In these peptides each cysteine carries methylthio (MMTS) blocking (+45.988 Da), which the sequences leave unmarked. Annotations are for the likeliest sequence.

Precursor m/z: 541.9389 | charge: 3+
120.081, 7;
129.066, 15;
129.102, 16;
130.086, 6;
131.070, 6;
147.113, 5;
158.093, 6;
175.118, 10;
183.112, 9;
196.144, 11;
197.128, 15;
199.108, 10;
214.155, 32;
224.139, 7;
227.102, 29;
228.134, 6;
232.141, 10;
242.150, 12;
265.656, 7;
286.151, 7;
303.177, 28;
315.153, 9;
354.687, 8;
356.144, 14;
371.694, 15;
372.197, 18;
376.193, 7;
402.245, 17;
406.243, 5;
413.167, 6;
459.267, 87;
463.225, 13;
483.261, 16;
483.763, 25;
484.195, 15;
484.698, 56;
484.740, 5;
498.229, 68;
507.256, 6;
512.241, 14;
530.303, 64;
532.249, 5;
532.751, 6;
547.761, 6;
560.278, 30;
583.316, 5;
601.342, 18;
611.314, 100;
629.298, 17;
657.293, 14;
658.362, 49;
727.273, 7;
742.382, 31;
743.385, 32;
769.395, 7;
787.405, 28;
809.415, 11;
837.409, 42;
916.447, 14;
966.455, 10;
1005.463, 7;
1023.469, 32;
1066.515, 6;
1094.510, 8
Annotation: [(129.066, "internal-GA"), (158.093, "y1-NH3"), (175.118, "y1"), (199.108, "internal-PE-CO"), (227.102, "internal-PE"), (228.134, "internal-AGV"), (232.141, "y2"), (265.656, "y6 2+"), (286.151, "y3-NH3"), (303.177, "y3"), (354.687, "b6 2+"), (356.144, "internal-PEE"), (402.245, "y4"), (413.167, "internal-PEEG"), (459.267, "y5"), (498.229, "b4"), (507.256, "y11 2+"), (512.241, "b9 2+"), (530.303, "y6"), (547.761, "b10 2+"), (583.316, "a5"), (601.342, "y7"), (611.314, "b5"), (658.362, "y8"), (769.395, "y9-H2O"), (787.405, "y9"), (809.415, "a7"), (837.409, "b7"), (916.447, "y10"), (966.455, "b8"), (1005.463, "b9-H2O"), (1023.469, "b9"), (1066.515, "a10"), (1094.510, "b10")]
Best candidate: RPEDIPEEGAAGVAGR
Estimated probability: 0.99
Modified residues: none | Calculated monoisotopic mass: 1622.8012 Da | Share of listed intensity explained: 63% | Bond coverage: 12 of 15 | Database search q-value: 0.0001 | Protein's organism: Marchantia polymorpha | Order taken from the database: R1-D4

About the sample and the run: Material from Marchantia polymorpha was analysed. Digestion enzyme: trypsin. Instrument: Orbitrap Exploris 480, HCD.